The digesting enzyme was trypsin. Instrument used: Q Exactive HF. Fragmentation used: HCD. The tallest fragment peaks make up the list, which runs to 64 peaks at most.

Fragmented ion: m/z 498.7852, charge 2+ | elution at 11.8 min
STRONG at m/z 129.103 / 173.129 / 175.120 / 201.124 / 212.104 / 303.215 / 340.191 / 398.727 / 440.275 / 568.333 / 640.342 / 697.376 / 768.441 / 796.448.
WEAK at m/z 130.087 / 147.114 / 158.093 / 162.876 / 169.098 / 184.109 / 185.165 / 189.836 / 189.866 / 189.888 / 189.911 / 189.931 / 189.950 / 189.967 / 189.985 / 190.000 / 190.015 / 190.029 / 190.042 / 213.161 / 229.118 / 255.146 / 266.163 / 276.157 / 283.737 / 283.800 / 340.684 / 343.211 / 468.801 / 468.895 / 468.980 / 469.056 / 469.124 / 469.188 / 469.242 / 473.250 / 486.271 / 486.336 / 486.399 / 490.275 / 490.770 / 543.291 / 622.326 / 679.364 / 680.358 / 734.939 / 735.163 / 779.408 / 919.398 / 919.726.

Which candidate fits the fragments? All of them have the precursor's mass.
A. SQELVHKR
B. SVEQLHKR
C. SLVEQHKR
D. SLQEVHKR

C

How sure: 0.99
Annotation: 158.093 [y(1)-NH3+], 173.129 [a(2)+], 175.120 [y(1)+], 185.165 [internal-LV-CO], 201.124 [b(2)+], 213.161 [internal-LV], 229.118 [internal-VE], 266.163 [internal-HK], 276.157 [y(4)-NH3++], 303.215 [y(2)+], 340.191 [y(5)-H2O++], 398.727 [y(6)++], 440.275 [y(3)+], 490.275 [parent-NH3++], 568.333 [y(4)+], 679.364 [y(5)-H2O+], 697.376 [y(5)+], 796.448 [y(6)+]